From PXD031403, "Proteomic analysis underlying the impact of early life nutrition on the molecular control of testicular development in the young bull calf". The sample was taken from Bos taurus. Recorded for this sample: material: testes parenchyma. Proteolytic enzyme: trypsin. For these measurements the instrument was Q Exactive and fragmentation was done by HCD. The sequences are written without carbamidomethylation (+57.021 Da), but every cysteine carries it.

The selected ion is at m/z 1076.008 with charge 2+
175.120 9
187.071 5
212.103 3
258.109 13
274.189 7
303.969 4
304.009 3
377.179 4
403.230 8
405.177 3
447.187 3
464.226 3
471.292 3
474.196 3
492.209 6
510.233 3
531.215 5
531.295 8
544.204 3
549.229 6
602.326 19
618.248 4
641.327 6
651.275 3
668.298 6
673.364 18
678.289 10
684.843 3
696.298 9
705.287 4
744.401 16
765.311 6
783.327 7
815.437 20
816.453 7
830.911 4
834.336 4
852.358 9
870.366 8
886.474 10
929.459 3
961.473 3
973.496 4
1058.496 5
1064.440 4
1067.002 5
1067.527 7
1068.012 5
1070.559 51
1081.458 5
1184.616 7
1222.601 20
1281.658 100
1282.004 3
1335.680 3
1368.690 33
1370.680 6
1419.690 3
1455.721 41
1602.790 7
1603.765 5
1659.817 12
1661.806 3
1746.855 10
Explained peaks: 175.120: y1+, 187.071: b2+, 212.103: internal PN, 258.109: b3+, 274.189: y2+, 403.230: y3+, 405.177: b4+, 474.196: b5-H2O+, 492.209: b5+, 531.215: b6-H2O+, 531.295: y4+, 549.229: b6+, 602.326: y5+, 641.327: y13++, 673.364: y6+, 678.289: b7-H2O+, 684.843: y14++, 696.298: b7+, 744.401: y7+, 783.327: b8+, 815.437: y8+, 852.358: b9-H2O+, 870.366: b9+, 886.474: y9+, 1064.440: b11-NH3+, 1067.002: precursor-H2O++, 1070.559: y11+, 1081.458: b11+, 1281.658: y13+, 1368.690: y14+, 1455.721: y15+, 1602.790: y16+, 1659.817: y17+, 1746.855: y18+
Proposed sequence: GEAFSGFSSPNPSAAAAAQEVR
Est. probability: 99%
Mods: none | Molecular formula: C92H139N27O33 | Monoisotopic mass: 2150.0029 Da | Share of listed intensity explained: 77% | Taxon: Bos taurus